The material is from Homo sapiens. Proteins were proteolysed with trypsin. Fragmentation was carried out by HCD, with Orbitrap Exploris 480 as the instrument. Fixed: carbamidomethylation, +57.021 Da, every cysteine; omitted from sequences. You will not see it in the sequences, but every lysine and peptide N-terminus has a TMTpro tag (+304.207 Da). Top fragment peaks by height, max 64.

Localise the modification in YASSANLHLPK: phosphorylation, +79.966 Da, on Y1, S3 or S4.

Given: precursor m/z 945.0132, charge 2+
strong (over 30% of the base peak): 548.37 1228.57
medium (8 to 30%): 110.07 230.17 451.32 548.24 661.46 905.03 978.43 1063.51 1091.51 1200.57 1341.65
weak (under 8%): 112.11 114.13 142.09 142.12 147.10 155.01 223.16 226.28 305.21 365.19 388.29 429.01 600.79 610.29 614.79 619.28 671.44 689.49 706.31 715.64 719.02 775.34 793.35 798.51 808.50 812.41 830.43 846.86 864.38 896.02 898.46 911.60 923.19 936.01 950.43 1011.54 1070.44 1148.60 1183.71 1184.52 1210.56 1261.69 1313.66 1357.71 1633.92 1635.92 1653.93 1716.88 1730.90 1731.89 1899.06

The position is Y1, as in Y(+79.97)ASSANLHLPK. Modification at Y1 explains b1 at 548.24 and b2 at 619.28; modification at S3 does not. On the basis of b1 at 548.24, b2 at 619.28 and b3 at 706.31, the site that fits is Y1, not S4.

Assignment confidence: 99%
Fragment ions: 110.07 = Imm-H; 305.21 = intact tag; 365.19 = internal-NLH; 451.32 = y1; 548.24 = b1; 548.37 = y2; 614.79 = b8++; 619.28 = b2; 661.46 = y3; 706.31 = b3; 775.34 = b4-H2O; 793.35 = b4; 798.51 = y4; 864.38 = b5; 896.02 = p-H3PO4++; 911.60 = y5; 936.01 = p-H2O++; 950.43 = a6; 978.43 = b6; 1063.51 = a7; 1091.51 = b7; 1183.71 = y8; 1200.57 = a8; 1210.56 = b8-H2O; 1228.57 = b8; 1313.66 = a9; 1341.65 = b9